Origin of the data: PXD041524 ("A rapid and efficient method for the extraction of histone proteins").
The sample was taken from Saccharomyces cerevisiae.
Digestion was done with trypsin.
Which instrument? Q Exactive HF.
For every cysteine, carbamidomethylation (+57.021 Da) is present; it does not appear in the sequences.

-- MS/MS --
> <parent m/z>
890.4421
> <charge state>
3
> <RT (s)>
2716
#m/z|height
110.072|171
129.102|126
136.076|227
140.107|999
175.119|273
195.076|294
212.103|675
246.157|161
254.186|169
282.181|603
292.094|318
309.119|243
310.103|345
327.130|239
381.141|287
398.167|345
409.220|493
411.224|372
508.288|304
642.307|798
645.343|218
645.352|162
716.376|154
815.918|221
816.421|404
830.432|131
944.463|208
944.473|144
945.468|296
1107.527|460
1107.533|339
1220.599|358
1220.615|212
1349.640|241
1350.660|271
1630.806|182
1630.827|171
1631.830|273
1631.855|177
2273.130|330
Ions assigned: Imm-H = 110.07, Imm-Y = 136.08, y1 = 175.12, b2-NH3 = 195.08, b2 = 212.10, y2 = 246.16, int(PK[Propionyl]-CO) = 254.19, int(PK[Propionyl]) = 282.18, b3-H2O = 309.12, b3-NH3 = 310.10, b3 = 327.13, b4-NH3 = 381.14, b4 = 398.17, y3 = 409.22, int(PK[Propionyl]E) = 411.22, y4 = 508.29, int(PK[Propionyl]GSTD) = 642.31, y5 = 645.34, y6 = 716.38, y13(2+) = 815.92, y13(2+)+i = 816.42, y7 = 830.43, y8 = 944.47, y9 = 1107.53, y21-H2O(2+) = 1220.60, y10 = 1220.62, y11 = 1349.64, y13 = 1630.83, y13+i = 1631.83
Leading candidate: NPDAPK[Propionyl]GSTDPK[Propionyl]ELYNNAHVYAR [good, 85%]
Chemical formula: C117H177N33O39
Theoretical neutral mass: 2668.2881 Da
Share of listed intensity explained: 72%
Source protein: DNA-directed RNA polymerases I and III subunit RPAC1 (RPC40, P07703)
Residues: 143-165
Taxon: Saccharomyces cerevisiae
Neutral mass: 2668.304 Da